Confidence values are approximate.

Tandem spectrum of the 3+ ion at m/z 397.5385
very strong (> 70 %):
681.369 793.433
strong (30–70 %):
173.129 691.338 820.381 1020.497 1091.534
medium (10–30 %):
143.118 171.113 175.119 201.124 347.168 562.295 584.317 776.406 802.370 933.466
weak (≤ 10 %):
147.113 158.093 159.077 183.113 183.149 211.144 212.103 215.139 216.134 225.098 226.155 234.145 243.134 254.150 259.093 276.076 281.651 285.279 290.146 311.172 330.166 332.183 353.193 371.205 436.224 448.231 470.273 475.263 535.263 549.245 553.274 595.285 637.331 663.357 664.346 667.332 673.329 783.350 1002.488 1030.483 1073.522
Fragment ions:
ion	m/z
y1	175.119
y2	290.146
y3	347.168
y4	475.263
y5	562.295
y5 2+	281.651
y6	691.338
y7	820.381
y8	933.466
y9	1020.497
y10	1091.534
b2	171.113
y1-NH3	158.093
y6-H2O	673.329
y7-H2O	802.370
y9-H2O	1002.488
y10-H2O	1073.522
a2	143.118
int. AS	159.077
int. SL-CO	173.129
int. SL-H2O	183.113
int. SL	201.124
int. LE-CO	215.139
int. SK	216.134
int. LE	243.134
int. EE	259.093
int. SLE	330.166
Candidate sequences:
  VASLEESKGDR | high
Precursor error: -0.2 ppm
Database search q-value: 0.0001
Source protein: Cytoskeleton-associated protein 4 (Ckap4, Q8BMK4)
Observed mass: 1189.594 Da
Order not shown by the fragments: none

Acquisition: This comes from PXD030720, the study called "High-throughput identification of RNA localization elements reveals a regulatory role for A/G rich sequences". Sample source (organism): Mus musculus. Protease used: trypsin. The mass spectrometer used for acquisition was Q Exactive HF. Where isotope peaks gave a fragment's charge, it was converted to its singly charged m/z.